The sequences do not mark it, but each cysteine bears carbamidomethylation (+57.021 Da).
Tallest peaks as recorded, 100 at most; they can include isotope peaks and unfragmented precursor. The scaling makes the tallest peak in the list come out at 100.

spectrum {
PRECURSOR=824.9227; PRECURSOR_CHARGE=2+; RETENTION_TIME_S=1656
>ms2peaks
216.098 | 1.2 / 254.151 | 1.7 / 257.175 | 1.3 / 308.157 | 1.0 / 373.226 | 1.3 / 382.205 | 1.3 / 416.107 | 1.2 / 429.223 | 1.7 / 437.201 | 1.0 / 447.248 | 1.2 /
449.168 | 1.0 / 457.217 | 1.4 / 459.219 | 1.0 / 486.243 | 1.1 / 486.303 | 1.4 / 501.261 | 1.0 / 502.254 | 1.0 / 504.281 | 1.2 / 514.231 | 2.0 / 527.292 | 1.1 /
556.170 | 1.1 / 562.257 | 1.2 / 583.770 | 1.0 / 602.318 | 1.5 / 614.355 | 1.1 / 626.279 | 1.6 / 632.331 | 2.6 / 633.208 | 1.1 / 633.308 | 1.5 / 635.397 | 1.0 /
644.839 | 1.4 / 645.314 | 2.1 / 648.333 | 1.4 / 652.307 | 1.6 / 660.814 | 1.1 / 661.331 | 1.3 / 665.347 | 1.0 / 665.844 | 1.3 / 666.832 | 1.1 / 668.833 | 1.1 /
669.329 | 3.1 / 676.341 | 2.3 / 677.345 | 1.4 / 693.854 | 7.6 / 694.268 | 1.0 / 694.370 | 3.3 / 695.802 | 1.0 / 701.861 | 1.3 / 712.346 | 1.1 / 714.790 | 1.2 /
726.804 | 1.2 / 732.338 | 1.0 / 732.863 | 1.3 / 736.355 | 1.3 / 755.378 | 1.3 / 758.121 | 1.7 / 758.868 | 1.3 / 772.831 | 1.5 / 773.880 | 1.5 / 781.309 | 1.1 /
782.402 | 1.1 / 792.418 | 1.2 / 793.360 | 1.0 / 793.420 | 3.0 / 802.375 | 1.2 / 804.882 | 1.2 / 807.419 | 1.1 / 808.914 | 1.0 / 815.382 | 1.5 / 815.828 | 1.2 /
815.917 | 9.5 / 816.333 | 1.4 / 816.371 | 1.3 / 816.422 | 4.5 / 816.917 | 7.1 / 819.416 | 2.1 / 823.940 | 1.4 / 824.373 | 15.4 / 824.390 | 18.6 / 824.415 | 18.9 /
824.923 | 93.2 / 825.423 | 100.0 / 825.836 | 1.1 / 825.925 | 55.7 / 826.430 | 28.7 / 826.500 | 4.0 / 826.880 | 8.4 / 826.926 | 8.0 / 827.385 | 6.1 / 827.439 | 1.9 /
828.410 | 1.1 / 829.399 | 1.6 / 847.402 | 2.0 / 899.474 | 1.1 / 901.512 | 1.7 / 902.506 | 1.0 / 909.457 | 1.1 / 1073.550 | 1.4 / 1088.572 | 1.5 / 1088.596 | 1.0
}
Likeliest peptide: YVGHGFSVGLQGSVNK [0.99]
PTMs: none
Mass error: -3.7 ppm
Explained intensity: 65%
Cleavages seen: 10 of 15
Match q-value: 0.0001
Neutral mass: 1647.831 Da
Peak assignments: 447.248 y4, 504.281 y5, 632.331 y6, 901.512 y9, 665.347 y13^2, 693.854 y14^2, 457.217 b4, 514.231 b5, 847.402 b8, 645.314 b13^2, 829.399 b8-18, 429.223 a4, 486.243 a5, 819.416 a8, 815.917 precursor-18^2, 824.923 precursor^2, 665.844 y13^2 iso1, 816.422 precursor-18^2 iso1, 816.917 precursor-18^2 iso2, 825.423 precursor^2 iso1, 825.925 precursor^2 iso2, 826.430 precursor^2 iso3

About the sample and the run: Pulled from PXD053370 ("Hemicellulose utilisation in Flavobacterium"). Sample organism: Flavobacterium sp. F52. Conditions of this sample: material: whole cells; medium: minimal A medium with glucose. The protease here was trypsin. Acquired on Orbitrap Fusion.